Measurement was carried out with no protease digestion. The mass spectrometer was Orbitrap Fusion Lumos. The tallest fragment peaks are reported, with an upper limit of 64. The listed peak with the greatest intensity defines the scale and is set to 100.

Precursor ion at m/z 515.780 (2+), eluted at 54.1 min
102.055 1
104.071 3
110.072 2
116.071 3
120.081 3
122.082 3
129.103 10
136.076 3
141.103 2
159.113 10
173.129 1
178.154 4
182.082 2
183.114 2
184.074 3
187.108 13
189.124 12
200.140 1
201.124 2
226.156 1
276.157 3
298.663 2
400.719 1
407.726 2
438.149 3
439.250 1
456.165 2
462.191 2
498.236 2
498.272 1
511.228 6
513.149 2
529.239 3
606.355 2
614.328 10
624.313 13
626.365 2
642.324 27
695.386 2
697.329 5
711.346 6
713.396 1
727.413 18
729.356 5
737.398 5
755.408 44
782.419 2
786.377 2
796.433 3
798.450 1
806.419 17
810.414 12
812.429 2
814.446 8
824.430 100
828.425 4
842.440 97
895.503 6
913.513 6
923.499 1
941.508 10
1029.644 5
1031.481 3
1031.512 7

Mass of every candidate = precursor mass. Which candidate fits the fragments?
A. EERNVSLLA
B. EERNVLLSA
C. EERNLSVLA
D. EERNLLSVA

D fits best.

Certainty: 99%
Labelled peaks: a1 102.055, internal SV-CO 159.113, internal LS-CO 173.129, internal LS-H2O 183.114, internal SV 187.108, y2 189.124, internal LS 201.124, y3 276.157, b4-H2O 511.228, b4 529.239, a5 614.328, b5-H2O 624.313, b5 642.324, a6 727.413, b6-H2O 737.398, b6 755.408, a7 814.446, b7-H2O 824.430, b7 842.440, a8 913.513, b8-H2O 923.499, b8 941.508